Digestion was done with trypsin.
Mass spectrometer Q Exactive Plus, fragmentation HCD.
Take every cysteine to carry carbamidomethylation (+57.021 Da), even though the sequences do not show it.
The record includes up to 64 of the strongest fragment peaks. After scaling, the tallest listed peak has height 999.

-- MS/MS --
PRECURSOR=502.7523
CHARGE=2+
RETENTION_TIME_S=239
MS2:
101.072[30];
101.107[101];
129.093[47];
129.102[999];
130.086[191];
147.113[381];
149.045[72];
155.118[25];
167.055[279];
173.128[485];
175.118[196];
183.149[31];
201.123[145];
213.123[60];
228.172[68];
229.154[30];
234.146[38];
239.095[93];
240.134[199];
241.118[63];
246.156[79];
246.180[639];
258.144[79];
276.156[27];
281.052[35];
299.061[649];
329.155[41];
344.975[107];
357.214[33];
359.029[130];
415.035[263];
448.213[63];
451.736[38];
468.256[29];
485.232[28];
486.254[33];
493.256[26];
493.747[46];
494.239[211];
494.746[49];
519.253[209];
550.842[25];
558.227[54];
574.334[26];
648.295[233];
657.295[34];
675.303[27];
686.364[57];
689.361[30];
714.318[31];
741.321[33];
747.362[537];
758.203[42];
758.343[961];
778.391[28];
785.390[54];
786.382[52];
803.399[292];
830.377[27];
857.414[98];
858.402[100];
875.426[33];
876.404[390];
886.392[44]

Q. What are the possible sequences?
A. KEVEASADR
Assignment confidence: near certain
Close rivals: nothing close

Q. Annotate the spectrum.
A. {"101.107": "a1+", "175.118": "y1+", "240.134": "b2-H2O+", "241.118": "b2-NH3+", "258.144": "b2+", "357.214": "b3+", "448.213": "y4+", "486.254": "b4+", "493.747": "prec-H2O++", "494.239": "prec-NH3++", "519.253": "y5+", "648.295": "y6+", "747.362": "y7+", "830.377": "b8+", "858.402": "y8-H2O+", "876.404": "y8+"}
Further peaks fit a co-eluting peptide: TVNDRGDVK, charge 2, m/z 502.26; its peaks: y1+ 147.113, b2+ 201.123, y2+ 246.180, y5+ 574.334, b7+ 758.343, y7+ 803.399, b8+ 857.414